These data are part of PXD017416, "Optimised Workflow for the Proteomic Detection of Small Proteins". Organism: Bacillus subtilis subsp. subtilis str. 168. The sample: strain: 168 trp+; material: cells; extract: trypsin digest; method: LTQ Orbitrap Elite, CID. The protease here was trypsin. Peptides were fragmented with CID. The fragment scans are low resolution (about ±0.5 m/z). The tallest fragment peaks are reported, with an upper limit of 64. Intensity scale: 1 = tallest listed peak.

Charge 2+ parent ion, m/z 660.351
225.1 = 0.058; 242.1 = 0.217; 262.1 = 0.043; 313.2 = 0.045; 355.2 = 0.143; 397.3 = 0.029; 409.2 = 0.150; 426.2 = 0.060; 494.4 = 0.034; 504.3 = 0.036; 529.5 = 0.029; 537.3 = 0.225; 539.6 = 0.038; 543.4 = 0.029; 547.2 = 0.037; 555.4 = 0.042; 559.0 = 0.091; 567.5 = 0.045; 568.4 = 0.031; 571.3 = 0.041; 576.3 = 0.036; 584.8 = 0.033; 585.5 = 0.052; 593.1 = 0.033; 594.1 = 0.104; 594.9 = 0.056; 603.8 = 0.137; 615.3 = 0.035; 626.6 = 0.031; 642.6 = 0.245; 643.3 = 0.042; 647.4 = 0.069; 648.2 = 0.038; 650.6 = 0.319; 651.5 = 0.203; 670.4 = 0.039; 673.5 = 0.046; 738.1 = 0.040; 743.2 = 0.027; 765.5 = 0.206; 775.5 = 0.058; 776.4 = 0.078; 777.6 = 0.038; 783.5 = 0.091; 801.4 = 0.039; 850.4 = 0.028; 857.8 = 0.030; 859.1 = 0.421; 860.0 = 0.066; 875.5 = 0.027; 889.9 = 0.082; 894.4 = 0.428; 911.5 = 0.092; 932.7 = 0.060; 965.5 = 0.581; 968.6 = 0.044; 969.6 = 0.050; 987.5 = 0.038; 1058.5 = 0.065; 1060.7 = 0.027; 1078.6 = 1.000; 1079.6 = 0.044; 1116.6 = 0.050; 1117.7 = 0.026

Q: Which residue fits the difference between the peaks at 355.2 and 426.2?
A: The gap amounts to 71.0; the matching residue is alanine (A) at residue mass 71.0.

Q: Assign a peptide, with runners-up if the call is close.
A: IQLAEDLQFSR
Confidence in the match: 99%

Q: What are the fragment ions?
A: 225.1 is b(2)-NH3, 242.1 is b(2), 262.1 is y(2), 355.2 is b(3), 409.2 is y(3), 426.2 is b(4), 537.3 is y(4) or b(5)-H2O, 555.4 is b(5), 603.8 is y(10)²⁺, 670.4 is b(6), 765.5 is y(6), 783.5 is b(7), 894.4 is y(7), 911.5 is b(8), 965.5 is y(8), 1078.6 is y(9), 1079.6 is y(9) isotope